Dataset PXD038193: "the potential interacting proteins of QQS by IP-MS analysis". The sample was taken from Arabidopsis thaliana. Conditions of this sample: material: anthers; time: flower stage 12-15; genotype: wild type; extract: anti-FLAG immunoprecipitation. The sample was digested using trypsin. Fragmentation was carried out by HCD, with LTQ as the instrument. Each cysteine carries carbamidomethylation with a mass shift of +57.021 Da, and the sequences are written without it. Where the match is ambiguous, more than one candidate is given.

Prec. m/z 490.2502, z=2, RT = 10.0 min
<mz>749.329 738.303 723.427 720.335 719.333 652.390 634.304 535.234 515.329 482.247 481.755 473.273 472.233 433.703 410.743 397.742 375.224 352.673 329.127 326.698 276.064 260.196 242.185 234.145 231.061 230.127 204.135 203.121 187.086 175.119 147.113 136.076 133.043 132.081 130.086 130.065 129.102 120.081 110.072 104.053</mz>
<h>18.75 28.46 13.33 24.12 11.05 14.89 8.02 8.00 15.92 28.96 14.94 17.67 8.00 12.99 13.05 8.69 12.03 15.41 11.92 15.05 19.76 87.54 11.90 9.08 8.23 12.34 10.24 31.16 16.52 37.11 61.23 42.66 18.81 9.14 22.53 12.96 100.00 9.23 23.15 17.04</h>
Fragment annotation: y1 +R at 175.12; y6 at 738.30; y7^2 +K at 433.70; b2 +LK at 242.19; b4 +DD at 472.23; imm. F at 120.08
Best candidate: LKDDDFAR
Estimated confidence: 90%
Elemental formula: C42H66N12O15 | Theoretical neutral mass: 978.4771 Da | Error: +9.0 ppm | Bonds covered: 4 of 7 | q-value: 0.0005 | Measured neutral mass: 978.486 Da | Residues the ladder does not order: D5-A7